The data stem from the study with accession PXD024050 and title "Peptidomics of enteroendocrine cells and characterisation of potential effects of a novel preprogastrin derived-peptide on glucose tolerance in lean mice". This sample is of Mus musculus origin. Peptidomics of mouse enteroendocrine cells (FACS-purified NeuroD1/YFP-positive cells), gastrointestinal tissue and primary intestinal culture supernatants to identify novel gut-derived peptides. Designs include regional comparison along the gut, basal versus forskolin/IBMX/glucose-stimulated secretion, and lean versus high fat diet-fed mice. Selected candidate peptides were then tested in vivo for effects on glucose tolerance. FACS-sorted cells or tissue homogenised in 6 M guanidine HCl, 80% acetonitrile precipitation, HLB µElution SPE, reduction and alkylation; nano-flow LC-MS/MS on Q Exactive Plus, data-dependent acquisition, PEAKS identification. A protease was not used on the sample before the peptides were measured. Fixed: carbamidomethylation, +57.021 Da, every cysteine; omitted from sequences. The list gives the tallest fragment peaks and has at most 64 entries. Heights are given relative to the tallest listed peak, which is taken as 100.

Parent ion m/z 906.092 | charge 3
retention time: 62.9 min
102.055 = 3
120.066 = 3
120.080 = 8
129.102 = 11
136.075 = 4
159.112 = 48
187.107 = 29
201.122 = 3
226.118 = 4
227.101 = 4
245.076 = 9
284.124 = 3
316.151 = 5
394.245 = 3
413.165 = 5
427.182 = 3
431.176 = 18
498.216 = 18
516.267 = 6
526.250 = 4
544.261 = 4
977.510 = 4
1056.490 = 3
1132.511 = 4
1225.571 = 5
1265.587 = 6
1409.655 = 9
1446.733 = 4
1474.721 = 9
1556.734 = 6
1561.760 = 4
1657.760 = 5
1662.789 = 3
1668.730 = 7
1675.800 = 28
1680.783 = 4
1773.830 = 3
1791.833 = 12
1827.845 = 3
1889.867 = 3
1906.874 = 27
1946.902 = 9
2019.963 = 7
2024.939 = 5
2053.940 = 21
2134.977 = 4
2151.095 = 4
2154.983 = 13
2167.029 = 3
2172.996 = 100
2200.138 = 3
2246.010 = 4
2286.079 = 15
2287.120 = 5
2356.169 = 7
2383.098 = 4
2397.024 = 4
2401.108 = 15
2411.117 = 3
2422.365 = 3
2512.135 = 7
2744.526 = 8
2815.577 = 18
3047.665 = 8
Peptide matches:
* SVEDLPEGVDPSRKEEHLSTEDFT, 0.90
Modifications: none | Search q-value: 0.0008 | Organism: Mus musculus | Precursor neutral mass: 2715.254 Da | Order not fixed by the main ion series: S1-V2, P6-E7, V9-D10, P11-S12, R13-F23
Marked peaks: 120.07 -> y1, 1675.80 -> y14, 1889.87 -> y16, 1946.90 -> y17, 2173.00 -> y19, 2286.08 -> y20, 2401.11 -> y21, 1265.59 -> y22++, 187.11 -> b2, 316.15 -> b3, 431.18 -> b4, 544.26 -> b5, 1225.57 -> b12, 102.06 -> y1-H2O, 1657.76 -> y14-H2O, 2154.98 -> y19-H2O, 2383.10 -> y21-H2O, 2512.14 -> y22-H2O, 413.17 -> b4-H2O, 526.25 -> b5-H2O, 159.11 -> a2, 516.27 -> a5, 201.12 -> int(LS), 227.10 -> int(PE), 245.08 -> int(ED), 284.12 -> int(PEG), 498.22 -> int(PEGVD), 120.08 -> imm. F